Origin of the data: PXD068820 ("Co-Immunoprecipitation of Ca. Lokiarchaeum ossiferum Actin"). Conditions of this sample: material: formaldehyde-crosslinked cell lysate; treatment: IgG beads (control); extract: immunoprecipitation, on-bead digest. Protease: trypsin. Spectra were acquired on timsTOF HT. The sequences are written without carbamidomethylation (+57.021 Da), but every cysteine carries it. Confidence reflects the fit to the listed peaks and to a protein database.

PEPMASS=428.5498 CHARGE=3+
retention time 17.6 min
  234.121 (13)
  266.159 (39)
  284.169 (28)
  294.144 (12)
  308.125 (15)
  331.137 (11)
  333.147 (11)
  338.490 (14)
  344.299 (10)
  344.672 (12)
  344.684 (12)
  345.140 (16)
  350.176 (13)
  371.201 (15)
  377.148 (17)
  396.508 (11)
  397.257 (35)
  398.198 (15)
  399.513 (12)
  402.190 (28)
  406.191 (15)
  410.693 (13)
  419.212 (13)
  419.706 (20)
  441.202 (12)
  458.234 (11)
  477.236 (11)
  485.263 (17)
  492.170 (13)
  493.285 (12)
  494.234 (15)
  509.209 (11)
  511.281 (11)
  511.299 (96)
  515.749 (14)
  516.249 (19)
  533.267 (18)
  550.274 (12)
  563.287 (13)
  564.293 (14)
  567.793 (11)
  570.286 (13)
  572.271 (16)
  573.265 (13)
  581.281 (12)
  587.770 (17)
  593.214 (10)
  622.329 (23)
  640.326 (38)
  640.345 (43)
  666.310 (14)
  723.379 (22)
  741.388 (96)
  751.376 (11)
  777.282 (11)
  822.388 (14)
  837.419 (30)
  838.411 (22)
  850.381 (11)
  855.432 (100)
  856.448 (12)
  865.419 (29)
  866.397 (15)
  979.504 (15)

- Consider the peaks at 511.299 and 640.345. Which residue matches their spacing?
  Measured gap 129.046 versus residue mass 129.043: a match to glutamate (E).

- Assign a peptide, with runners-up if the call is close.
  - NSNLNTENIHK (firm)

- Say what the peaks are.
  855.432 (y7) | 511.299 (y4) | 741.388 (y6) | 640.345 (y5) | 266.159 (y2-H2O) | 397.257 (y3) | 837.419 (y7-H2O) | 284.169 (y2) | 622.329 (y5-H2O) | 838.411 (y7-NH3) | 723.379 (y6-H2O) | 419.706 (y7-NH3(2+)) | 533.267 (y9-NH3(2+)) | 345.140 (NTE internal) | 371.201 (y6(2+)) | 494.234 (ENIH internal) | 419.212 (y7-H2O(2+)) | 493.285 (y4-H2O)